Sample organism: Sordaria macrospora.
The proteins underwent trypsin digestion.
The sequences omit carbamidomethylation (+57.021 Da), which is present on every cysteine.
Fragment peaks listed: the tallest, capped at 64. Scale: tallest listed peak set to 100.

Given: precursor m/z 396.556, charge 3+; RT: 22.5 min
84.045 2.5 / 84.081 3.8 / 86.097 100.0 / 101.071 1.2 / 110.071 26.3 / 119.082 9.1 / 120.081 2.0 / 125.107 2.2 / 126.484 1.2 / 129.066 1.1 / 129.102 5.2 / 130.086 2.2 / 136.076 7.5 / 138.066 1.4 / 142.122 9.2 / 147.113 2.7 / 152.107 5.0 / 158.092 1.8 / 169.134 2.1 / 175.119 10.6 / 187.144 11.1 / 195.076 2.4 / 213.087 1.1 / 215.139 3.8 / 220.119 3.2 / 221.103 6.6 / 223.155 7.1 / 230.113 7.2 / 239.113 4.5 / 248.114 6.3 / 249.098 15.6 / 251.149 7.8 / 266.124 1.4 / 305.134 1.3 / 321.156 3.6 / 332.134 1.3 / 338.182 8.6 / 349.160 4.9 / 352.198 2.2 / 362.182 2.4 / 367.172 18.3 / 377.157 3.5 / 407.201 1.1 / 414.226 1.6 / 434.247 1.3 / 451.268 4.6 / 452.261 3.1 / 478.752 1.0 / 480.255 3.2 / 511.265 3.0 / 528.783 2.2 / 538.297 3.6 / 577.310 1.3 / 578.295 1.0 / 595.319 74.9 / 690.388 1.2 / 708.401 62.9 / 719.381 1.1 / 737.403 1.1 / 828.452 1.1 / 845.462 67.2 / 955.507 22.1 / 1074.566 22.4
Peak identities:
| m/z | ion |
|---|---|
| 175.119 | y1 |
| 338.182 | y2 |
| 451.268 | y3 |
| 538.297 | y4 |
| 595.319 | y5 |
| 708.401 | y6 |
| 845.462 | y7 |
| 1074.566 | y9 |
| 215.139 | b2 |
| 480.255 | b4 |
| 158.092 | y1-NH3 |
| 321.156 | y2-NH3 |
| 577.310 | y5-H2O |
| 578.295 | y5-NH3 |
| 690.388 | y6-H2O |
| 414.226 | y7-H2O^2+ |
| 955.507 | y8-H2O |
| 478.752 | y8-NH3^2+ |
| 528.783 | y9-H2O^2+ |
| 719.381 | b7-H2O |
| 187.144 | a2 |
| 452.261 | a4 |
| 223.155 | int(HL-CO) |
| 230.113 | int(TQ) |
| 251.149 | int(HL) |
| 266.124 | int(QH) |
| 349.160 | int(TQH-H2O) |
| 367.172 | int(TQH) |
| 84.045 | imm Q-NH3 |
| 86.097 | imm L/I |
| 101.071 | imm Q |
| 110.071 | imm H |
| 136.076 | imm Y |
Sequence: LTQHLGSLYR - 0.99
Modified residues: none
Molecular formula: C53H86N16O15
Calculated monoisotopic mass: 1186.6459 Da
Bond coverage: 9 of 9
Order not fixed by the main ion series: none